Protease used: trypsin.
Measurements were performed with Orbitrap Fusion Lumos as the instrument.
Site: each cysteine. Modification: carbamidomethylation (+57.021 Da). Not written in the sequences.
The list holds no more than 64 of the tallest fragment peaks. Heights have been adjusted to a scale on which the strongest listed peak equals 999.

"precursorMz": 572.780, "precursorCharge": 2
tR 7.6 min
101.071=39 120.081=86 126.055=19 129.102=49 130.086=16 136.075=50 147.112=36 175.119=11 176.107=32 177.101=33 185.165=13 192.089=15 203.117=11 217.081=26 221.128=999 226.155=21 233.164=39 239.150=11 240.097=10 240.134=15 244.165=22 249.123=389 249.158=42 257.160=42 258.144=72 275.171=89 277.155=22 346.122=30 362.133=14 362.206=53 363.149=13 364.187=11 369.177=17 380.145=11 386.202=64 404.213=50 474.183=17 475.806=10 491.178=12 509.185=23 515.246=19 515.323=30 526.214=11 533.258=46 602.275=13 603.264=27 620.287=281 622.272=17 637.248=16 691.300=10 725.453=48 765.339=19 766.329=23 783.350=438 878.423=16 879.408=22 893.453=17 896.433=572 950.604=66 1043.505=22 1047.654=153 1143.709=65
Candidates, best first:
#1 TFLYSEEQK (high)
Formula: C52H77N11O18
Matched intensity: 84%
Neutral mass: 1143.545 Da
Order not fixed by the main ion series: none
Assignments:
  147.112 y1+
  275.171 y2+
  404.213 y3+
  533.258 y4+
  620.287 y5+
  783.350 y6+
  896.433 y7+
  1043.505 y8+
  249.123 b2+
  362.206 b3+
  129.102 y1-H2O+
  130.086 y1-NH3+
  257.160 y2-H2O+
  258.144 y2-NH3+
  386.202 y3-H2O+
  515.246 y4-H2O+
  602.275 y5-H2O+
  603.264 y5-NH3+
  765.339 y6-H2O+
  766.329 y6-NH3+
  878.423 y7-H2O+
  879.408 y7-NH3+
  221.128 a2+
  217.081 internal-SE
  249.158 internal-LY-CO
  277.155 internal-LY
  346.122 internal-SEE
  362.133 internal-YSE-H2O
  364.187 internal-LYS
  380.145 internal-YSE
  474.183 internal-SEEQ
  509.185 internal-YSEE
  101.071 imm Q
  120.081 imm F
  136.075 imm Y